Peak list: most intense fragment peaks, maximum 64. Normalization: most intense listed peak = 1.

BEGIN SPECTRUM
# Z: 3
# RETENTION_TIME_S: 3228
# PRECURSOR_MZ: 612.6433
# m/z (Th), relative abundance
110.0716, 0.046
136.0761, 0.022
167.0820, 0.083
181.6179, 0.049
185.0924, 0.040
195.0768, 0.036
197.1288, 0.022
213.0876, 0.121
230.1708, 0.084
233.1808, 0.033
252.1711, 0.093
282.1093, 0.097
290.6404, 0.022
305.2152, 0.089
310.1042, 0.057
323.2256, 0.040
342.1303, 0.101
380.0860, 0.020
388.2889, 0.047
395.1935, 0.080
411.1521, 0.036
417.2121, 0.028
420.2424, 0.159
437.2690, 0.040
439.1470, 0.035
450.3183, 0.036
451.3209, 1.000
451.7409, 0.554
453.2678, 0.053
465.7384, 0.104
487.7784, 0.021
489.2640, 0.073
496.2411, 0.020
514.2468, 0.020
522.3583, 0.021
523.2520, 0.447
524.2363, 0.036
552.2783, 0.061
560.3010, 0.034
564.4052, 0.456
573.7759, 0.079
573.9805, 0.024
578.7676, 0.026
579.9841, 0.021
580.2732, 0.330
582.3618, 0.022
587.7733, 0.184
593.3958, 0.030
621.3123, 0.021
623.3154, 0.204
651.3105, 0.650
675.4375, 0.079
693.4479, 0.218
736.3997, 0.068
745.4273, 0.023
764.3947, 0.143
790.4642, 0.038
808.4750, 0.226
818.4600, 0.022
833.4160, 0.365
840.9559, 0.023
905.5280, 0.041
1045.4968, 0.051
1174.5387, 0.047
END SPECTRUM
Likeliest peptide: [TMTpro]-DC[Carbamidomethyl]ALS[Phospho]PDELK[TMTpro]
Match confidence: 0.99
PTMs: a TMTpro tag on the N-terminus, carbamidomethylation on C2, phosphorylation on S5 and a TMTpro tag on K10
Calculated monoisotopic mass: 1834.9033 Da
Error: +2.6 ppm
Share of listed intensity explained: 63%
Backbone bonds with an ion: 9 of 9
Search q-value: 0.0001
Taxon: Mus musculus
Neutral mass: 1834.908 Da
Stretches of unproven order: none
Assignments:
- 185.09: int PD-CO
- 213.09: int PD
- 305.22: tag ion
- 342.13: int PDE
- 380.09: int S[Phospho]PD
- 420.24: b1
- 451.32: y1
- 453.27: y5(2+)
- 487.78: y6-H3PO4(2+)
- 552.28: a2
- 564.41: y2
- 579.98: precursor-H3PO4(3+)
- 580.27: b2
- 623.32: a3
- 651.31: b3
- 675.44: y3-H2O
- 693.45: y3
- 736.40: a4
- 764.39: b4
- 790.46: y4-H2O
- 808.48: y4
- 833.42: b5-H3PO4
- 905.53: y5
- 1045.50: b7-H3PO4
- 1174.54: b8-H3PO4

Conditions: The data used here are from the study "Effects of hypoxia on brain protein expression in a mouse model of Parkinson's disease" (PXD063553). Source organism: Mus musculus. Experimental condition: strain: C57BL/6J; material: substantia nigra; extract: phosphopeptide enrichment (Fe-NTA); method: TMTpro multiplex, Orbitrap LC-MS/MS; mixed conditions: alpha-synuclein monomer or preformed fibril injection, normoxia (21% oxygen) or hypoxia (11% oxygen). The peptides come from proteins digested with trypsin. Fragmentation was done with HCD.